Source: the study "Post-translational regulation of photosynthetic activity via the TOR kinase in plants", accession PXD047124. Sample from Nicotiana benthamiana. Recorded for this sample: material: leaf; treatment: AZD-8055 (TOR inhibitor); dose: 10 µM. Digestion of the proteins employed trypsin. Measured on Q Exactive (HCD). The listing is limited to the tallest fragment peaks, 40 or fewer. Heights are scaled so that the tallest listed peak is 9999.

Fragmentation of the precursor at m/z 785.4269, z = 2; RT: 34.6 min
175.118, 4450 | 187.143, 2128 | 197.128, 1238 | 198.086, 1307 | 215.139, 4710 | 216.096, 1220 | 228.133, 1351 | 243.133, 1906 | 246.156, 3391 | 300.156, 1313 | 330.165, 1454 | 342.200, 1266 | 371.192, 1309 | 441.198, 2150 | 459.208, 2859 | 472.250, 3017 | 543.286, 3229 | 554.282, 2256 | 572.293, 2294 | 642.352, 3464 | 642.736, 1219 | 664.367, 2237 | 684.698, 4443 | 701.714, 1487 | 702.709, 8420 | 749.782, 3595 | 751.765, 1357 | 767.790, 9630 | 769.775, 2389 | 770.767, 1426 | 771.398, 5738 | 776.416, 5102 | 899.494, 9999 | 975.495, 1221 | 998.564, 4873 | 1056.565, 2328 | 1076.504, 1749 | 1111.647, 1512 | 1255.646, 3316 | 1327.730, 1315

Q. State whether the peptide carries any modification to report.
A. No, there is none to report.

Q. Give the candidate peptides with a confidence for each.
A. ELTDLVKEVAPEAR
Confidence in the match: near certain
Next best: nothing close

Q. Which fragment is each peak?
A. y1 175.118 | y2 246.156 | y4 472.250 | y5 543.286 | y6 642.352 | y7 771.398 | y8 899.494 | y9 998.564 | y10 1111.647 | y12 1327.730 | y12++ 664.367 | b2 243.133 | b4 459.208 | b5 572.293 | b4-H2O 441.198 | b5-H2O 554.282 | a2 215.139 | precursor-H2O++ 776.416 | internal-EVA 300.156 | internal-LTD 330.165

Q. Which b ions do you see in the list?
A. b2, b4 and b5.

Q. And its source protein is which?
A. Histone deacetylase complex subunit SAP18 (LOC104249551, A0A1U7YMF7, Nicotiana sylvestris), residues 82 to 95 (other genes whose proteins hold it: 4).

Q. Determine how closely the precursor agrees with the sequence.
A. Calc. m/z 785.4278, error -1.1 ppm.